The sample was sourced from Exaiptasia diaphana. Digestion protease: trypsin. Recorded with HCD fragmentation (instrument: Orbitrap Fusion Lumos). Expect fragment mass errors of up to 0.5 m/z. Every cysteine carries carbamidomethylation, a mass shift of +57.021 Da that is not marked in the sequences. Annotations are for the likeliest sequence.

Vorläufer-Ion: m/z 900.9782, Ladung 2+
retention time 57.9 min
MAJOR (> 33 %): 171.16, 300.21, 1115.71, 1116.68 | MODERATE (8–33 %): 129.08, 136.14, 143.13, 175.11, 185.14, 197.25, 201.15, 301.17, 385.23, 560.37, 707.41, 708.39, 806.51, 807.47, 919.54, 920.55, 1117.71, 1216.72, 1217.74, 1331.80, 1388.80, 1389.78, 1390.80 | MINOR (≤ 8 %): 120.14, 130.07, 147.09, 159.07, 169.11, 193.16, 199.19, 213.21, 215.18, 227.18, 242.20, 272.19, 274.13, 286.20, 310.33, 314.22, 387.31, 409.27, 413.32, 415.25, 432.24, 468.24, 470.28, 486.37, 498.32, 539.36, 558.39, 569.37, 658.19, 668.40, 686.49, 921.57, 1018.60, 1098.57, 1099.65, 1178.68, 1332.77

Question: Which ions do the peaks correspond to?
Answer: 175.11 = y(1) +R, 432.24 = y(3) +QE, 560.37 = y(4) +Q, 707.41 = y(5) +F, 806.51 = y(6) +V, 919.54 = y(7) +I, 1018.60 = y(8) +V, 1115.71 = y(9) +P, 558.39 = y(9)++, 1216.72 = y(10) +T, 1331.80 = y(11) +D, 1388.80 = y(12) +G, 171.16 = b(2) +VA, 300.21 = b(3) +E, 413.32 = b(4) +I, 470.28 = b(5) +G, 286.20 = y(2)-H2O, 415.25 = y(3)-NH3, 1098.57 = y(9)-NH3, 668.40 = b(7)-H2O, 143.13 = a(2), 272.19 = a(3), 385.23 = a(4), 120.14 = imm F, 708.39 = y(5) isotope, 807.47 = y(6) isotope, 920.55 = y(7) isotope, 1116.68 = y(9) isotope, 1217.74 = y(10) isotope, 1332.77 = y(11) isotope, 1389.78 = y(12) isotope

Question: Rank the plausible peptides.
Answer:
1. VAEIGDTPVIVFQQER - 0.99

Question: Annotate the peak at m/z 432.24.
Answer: At m/z 432.24 the ion is y(3), which denotes the last 3 residues (QER), charge 1+.

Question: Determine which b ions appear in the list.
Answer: b2, b3, b4 and b5.